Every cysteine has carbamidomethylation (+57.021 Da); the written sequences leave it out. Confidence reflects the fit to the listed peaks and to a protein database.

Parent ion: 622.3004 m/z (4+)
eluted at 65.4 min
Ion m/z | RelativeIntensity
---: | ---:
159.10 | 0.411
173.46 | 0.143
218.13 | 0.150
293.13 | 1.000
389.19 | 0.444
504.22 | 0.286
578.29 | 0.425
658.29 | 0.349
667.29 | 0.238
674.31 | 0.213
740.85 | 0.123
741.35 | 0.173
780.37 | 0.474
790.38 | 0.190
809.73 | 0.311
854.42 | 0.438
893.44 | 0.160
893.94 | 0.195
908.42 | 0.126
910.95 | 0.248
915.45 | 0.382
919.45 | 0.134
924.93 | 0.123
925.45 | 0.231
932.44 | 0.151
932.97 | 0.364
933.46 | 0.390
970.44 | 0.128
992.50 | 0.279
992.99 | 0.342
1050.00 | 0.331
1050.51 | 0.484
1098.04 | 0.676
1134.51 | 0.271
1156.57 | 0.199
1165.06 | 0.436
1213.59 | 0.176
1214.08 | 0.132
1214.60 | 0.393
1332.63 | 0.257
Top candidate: QM(+15.99)NPYIQVTSHQNRVGPDTER (99%)
Modified residues: oxidation on M2
Elemental formula: C103H164N34O36S
Precursor error: -1.7 ppm
Cleavages seen: 11 of 20
Protein match: Ubiquitin-like modifier-activating enzyme 1 (Uba1, Q02053)
Residues: 538-558
Taxon: Mus musculus
Order taken from the database: Q1-M2, N3-P4, T9-H11, Q12-V15, G16-P17, T19-E20
Ions assigned: 159.10: z1 | 293.13: c2 | 389.19: z3 | 504.22: c4 | 578.29: z10²⁺ | 658.29: z6 | 667.29: c5 | 674.31: y6 | 740.85: z13²⁺ | 741.35: z13²⁺ iso1 | 780.37: c6 | 790.38: z14²⁺ | 854.42: z15²⁺ | 908.42: c7 | 910.95: z16²⁺ | 915.45: c15²⁺ | 992.50: c17²⁺ | 1050.00: c18²⁺ | 1050.51: c18²⁺ iso1 | 1098.04: z19²⁺ | 1156.57: z10+H | 1165.06: c20²⁺ | 1332.63: c11

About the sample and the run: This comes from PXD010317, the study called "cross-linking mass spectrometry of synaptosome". The sample originates from Mus musculus. Sample conditions: run type: fraction series; strain: C57BL/6; material: hippocampus; extract: synaptosome fraction; treatment: DSSO cross-linking; fraction: SCX fraction 18. Digestion of the proteins employed trypsin. The mass spectrometer used was LTQ Orbitrap Elite, with ETD as the fragmentation method.